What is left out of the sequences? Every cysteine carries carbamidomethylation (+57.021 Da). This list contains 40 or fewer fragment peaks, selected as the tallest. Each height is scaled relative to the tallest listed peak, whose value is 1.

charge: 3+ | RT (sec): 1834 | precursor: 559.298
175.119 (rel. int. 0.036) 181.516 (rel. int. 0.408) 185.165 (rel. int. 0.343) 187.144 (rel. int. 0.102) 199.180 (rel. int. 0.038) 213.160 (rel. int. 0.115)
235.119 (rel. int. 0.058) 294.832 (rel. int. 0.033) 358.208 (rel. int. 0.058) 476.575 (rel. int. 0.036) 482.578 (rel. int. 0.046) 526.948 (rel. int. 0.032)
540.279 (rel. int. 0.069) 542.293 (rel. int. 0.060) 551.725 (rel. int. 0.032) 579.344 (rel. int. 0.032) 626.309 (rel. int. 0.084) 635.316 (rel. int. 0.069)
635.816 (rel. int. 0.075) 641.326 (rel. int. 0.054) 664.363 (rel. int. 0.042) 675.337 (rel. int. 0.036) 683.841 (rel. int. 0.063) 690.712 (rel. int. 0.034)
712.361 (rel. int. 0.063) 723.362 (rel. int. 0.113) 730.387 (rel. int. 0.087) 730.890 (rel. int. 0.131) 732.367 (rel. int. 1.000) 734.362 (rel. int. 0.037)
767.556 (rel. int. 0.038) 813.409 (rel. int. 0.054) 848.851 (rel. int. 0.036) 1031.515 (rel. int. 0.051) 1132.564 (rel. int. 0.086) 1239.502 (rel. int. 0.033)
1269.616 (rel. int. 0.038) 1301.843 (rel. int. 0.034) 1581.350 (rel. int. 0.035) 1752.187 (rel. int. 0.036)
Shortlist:
1) VLPPHTAFTATTTYR - near certain
Modifications: none; Formula: C77H118N20O22; Theoretical neutral mass: 1674.8730 Da; Cleavages seen: 10 of 14; Protein's organism: Chlamydomonas reinhardtii; Observed mass: 1674.872 Da; Order not shown by the fragments: V1-L2, A7-F8, T12-Y14
Peak identities: 175.119 (y_1+), 185.165 (a_2+), 213.160 (b_2+), 235.119 (internal PH), 540.279 (y_4+), 626.309 (y_11-H2O++), 635.316 (y_11++), 635.816 (y_11++ 13C), 641.326 (y_5+), 683.841 (y_12++), 712.361 (y_6+), 723.362 (y_13-H2O++), 732.367 (y_13++), 813.409 (y_7+), 1031.515 (y_9+), 1132.564 (y_10+), 1269.616 (y_11+)

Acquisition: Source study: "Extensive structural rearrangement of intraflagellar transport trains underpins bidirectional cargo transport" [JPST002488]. The sample material stems from Chlamydomonas reinhardtii. Experimental condition: strain: CC-4422 (dhc1b-3, mt+); genotype: dhc1b-3 temperature-sensitive dynein-2 heavy chain mutant; material: cilia; treatment: 34 °C for 10 hours, in situ DSSO cross-linking; medium: Tris-acetate-phosphate (TAP); extract: DSSO cross-linked peptides, size exclusion chromatography fraction; fraction: SEC C4. The enzyme used for digestion was trypsin. The measurements were made on Orbitrap Eclipse.